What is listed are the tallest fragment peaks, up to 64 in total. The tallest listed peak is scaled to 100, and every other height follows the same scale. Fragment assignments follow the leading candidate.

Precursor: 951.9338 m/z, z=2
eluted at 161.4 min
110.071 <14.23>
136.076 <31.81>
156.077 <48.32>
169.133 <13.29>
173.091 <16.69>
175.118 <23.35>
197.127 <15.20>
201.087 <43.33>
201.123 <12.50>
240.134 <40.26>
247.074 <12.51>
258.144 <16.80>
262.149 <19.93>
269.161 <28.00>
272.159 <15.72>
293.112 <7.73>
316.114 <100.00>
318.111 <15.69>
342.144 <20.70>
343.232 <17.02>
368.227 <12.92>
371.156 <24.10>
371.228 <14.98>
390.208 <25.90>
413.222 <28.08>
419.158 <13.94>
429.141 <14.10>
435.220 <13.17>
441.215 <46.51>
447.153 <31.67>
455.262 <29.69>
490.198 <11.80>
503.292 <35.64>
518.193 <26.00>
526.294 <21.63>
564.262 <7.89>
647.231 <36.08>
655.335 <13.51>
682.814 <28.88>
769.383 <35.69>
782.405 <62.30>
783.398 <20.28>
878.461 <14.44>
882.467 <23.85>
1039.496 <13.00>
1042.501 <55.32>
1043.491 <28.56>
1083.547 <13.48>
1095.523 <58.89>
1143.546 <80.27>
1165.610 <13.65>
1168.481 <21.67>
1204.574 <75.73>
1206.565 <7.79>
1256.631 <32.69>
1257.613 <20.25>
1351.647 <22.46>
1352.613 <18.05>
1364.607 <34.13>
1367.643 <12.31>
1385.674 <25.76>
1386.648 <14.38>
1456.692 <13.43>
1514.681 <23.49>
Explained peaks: y1 +H (156.077); y2 +L (269.161); y3 +V (368.227); y4 +S (455.262); y5 +A (526.294); y6 +E (655.335); y7 +N (769.383); y8 +L (882.467); y9 +C(+57.02) (1042.501); y10 +T (1143.546); y11 +L (1256.631); y12 +E (1385.674); y13 +A (1456.692); b2 +AE (201.087); b3 +D (316.114); b4 +M (447.153); b5 +A (518.193); b6 +E (647.231); y12-H2O (1367.643); b4-H2O (429.141); a2 (173.091); a4 (419.158); a5 (490.198); int ASV-H2O (240.134); int DM (247.074); int ASV (258.144); int DMA (318.111); int ASVL (371.228); Imm-H (110.071)
Sequences that fit: {"AEDMAELTC(+57.02)LNEASVLH": 0.99}
Modified residues: carbamidomethylation on C9
Error: +1.6 ppm
Cleavages seen: 15 of 16
Source protein: Myosin-14 (MYH14, Q7Z406)
Protein's organism: Homo sapiens

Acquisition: The sample is from Homo sapiens. The sample: material: colorectal tissue, microdissected cells (FFPE); clinical group: adenoma. Precursors were fragmented using HCD.